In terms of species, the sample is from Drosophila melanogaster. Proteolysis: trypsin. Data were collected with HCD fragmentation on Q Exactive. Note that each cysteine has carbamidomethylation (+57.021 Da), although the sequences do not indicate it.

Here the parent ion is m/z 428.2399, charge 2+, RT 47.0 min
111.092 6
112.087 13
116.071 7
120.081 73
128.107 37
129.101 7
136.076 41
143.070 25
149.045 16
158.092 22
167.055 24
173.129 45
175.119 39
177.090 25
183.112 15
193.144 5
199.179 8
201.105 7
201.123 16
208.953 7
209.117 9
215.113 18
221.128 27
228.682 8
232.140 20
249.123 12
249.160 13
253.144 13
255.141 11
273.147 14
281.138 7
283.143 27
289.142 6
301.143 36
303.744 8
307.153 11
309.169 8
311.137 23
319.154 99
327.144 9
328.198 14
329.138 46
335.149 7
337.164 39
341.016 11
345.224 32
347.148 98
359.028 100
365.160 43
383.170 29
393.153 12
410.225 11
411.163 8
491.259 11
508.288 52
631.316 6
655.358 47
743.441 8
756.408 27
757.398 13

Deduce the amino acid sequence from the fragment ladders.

Neutral precursor mass: 854.465 Da, from m/z 428.2399 at charge 2+.

The y ladder begins at 19.018 (water plus a proton) and is read from the C-terminus:
y1 175.119: +156.101 = R
y2 232.140: +57.021 = G
y3 345.224: +113.084 = L/I
y4 508.288: +163.064 = Y
y5 655.358: +147.070 = F
y6 756.408: +101.050 = T
Mass difference, last y ion to MH+: 99.06 = V

Sequence matched: VTFYLGR (theoretical mass 854.465 Da). Note that the steps do not separate L from I.

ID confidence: very high
Explained peaks: 175.119 = y1+; 232.140 = y2+; 345.224 = y3+; 508.288 = y4+; 655.358 = y5+; 756.408 = y6+; 201.123 = b2+; 158.092 = y1-NH3+; 215.113 = y2-NH3+; 328.198 = y3-NH3+; 491.259 = y4-NH3+; 183.112 = b2-H2O+; 173.129 = a2+; 112.087 = imm R-NH3; 120.081 = imm F; 136.076 = imm Y